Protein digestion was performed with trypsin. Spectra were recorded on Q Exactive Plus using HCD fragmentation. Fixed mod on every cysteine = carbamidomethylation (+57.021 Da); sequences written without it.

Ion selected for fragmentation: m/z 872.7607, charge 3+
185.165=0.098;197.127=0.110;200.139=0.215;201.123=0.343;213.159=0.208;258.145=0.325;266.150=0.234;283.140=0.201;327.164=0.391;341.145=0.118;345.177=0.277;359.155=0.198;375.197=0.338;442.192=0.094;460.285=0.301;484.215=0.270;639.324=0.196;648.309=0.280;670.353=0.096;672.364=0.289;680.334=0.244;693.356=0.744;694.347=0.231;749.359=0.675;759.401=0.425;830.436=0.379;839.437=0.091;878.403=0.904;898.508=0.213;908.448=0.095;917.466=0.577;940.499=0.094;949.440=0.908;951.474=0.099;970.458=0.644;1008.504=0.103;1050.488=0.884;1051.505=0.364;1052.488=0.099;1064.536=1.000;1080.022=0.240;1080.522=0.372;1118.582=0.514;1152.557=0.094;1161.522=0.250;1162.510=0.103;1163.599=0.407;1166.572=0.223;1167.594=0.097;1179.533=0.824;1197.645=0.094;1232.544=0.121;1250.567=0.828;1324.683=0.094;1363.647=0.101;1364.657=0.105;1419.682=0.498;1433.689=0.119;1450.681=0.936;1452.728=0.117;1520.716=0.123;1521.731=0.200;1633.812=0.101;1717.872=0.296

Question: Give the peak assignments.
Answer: int(PV) = 197.13, int(AK) = 200.14, int(SI) = 201.12, int(PGQ) = 283.14, b4-H2O = 341.15, b4 = 359.16, y3 = 375.20, int(PGQSN) = 484.22, y5 = 648.31, y6 = 749.36, y7 = 878.40, y8 = 949.44, b10 = 970.46, y9 = 1050.49, y10-H2O = 1161.52, y10-NH3 = 1162.51, b12 = 1166.57, y10 = 1179.53, y11-H2O = 1232.54, y11 = 1250.57, y12 = 1363.65, y12 isotope = 1364.66, y13 = 1450.68

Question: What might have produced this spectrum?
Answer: GTEAKPGQSNPVSIAETAETCIAER 99%

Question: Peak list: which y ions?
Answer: y3, y5, y6, y7, y8, y9, y10, y11, y12 and y13.

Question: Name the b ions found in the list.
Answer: b4, b10 and b12.

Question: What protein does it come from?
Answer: Adenomatous polyposis coli protein (Apc, Q61315), residues 2737 to 2761.

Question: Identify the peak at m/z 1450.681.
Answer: The ion at m/z 1450.681 is y13, corresponding to the last 13 residues (SIAETAETCIAER), charge 1+.